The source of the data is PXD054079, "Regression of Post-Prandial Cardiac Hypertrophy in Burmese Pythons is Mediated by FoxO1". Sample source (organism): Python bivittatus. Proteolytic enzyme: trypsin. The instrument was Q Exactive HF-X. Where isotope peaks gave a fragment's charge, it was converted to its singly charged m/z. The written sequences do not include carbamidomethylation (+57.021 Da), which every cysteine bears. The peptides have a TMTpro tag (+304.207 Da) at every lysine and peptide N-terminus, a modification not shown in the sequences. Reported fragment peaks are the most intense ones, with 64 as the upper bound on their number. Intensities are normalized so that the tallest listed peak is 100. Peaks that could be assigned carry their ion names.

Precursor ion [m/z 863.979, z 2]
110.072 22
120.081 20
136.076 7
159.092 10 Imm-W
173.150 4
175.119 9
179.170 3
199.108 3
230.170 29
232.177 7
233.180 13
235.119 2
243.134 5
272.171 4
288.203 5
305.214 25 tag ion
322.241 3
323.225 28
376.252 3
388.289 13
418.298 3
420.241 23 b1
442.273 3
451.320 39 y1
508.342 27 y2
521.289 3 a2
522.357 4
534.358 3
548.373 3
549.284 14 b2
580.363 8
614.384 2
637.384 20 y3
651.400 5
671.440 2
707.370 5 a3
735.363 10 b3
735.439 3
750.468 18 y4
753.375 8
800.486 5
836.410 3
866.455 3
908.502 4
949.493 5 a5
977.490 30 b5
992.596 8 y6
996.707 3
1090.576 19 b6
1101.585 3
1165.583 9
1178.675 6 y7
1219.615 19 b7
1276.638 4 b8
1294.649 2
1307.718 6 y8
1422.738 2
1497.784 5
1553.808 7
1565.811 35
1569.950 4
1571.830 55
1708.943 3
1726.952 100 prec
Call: DEWELLEGK, probability 0.99
Bond coverage: 7 of 8; Source protein: von Willebrand factor A domain-containing protein 5A-like (LOC103064954, A0A9F2WG99); Organism: Python bivittatus; Measured neutral mass: 1725.943 Da; Order not fixed by the main ion series: E4-L5